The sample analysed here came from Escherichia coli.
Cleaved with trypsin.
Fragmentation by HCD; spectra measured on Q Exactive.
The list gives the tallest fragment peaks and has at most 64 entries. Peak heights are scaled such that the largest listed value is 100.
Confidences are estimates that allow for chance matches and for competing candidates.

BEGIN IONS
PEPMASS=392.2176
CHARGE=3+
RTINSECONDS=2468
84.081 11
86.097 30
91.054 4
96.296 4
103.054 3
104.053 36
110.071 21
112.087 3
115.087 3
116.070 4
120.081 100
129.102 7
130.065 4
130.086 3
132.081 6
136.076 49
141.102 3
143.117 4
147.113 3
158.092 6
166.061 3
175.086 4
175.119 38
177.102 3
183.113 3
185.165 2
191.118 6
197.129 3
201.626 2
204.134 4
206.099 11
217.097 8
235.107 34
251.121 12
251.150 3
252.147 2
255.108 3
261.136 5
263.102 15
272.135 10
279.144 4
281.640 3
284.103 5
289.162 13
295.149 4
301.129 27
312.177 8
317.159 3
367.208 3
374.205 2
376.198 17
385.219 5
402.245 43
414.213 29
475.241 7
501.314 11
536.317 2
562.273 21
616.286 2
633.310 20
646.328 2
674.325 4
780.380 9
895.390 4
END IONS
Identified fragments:
mz,ion
175.119,y1 +R
289.162,y2 +N
402.245,y3 +L
201.626,y3^2+
501.314,y4 +V
301.129,b2 +YH
414.213,b3 +L
674.325,b5 +PY
158.092,y1-NH3
272.135,y2-NH3
385.219,y3-NH3
374.205,internal LPY
86.097,L/I immonium
110.071,H immonium
112.087,R-NH3 immonium
136.076,Y immonium
Ranking:
#1 YHLPYVLNR (0.99)
Molecular formula: C56H83N15O13; Share of listed intensity explained: 40%; Bonds covered: 6 of 8; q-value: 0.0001; Protein: Uncharacterized oxidoreductase YhhX (yhhX, P46853); Taxon: Escherichia coli; Order taken from the database: Y1-H2, P4-Y5
Likely interfering peptide: MFDFASYHR, charge 3, m/z 391.84; its peaks: y2 312.177, y3 475.241, y4 562.273, y5 633.310, y6 780.380